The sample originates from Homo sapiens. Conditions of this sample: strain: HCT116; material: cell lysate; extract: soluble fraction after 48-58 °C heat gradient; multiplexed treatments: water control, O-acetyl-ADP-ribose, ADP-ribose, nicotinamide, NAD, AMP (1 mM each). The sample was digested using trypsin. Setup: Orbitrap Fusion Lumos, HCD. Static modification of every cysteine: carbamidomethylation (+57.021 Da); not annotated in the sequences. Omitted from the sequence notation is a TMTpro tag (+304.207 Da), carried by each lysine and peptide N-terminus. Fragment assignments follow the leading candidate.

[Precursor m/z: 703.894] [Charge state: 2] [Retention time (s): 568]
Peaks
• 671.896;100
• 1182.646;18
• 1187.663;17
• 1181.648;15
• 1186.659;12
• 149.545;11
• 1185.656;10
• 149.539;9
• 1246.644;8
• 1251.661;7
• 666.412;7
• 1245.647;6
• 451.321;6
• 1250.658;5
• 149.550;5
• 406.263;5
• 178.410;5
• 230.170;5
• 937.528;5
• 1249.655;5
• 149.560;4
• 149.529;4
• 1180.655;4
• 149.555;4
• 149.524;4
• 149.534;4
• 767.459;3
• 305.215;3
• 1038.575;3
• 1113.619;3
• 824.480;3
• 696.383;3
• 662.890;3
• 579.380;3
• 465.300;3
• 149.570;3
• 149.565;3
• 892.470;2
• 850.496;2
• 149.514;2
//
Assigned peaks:
305.215	intact tag
406.263	b1+
451.321	y1+
465.300	a2+
579.380	y2+
666.412	y3+
671.896	prec-CH4SO++
767.459	y4+
850.496	y5-CH4SO+
892.470	b6-CH4SO+
937.528	y6-CH4SO+
Rank 1: TSM[Oxidation]TSQK [probable]
Calculated mass: 1405.7732 Da
Share of listed intensity explained: 43%
Cleavages seen: 5 of 6
Organism: Homo sapiens
Neutral mass: 1405.773 Da
Order taken from the database: S2-M3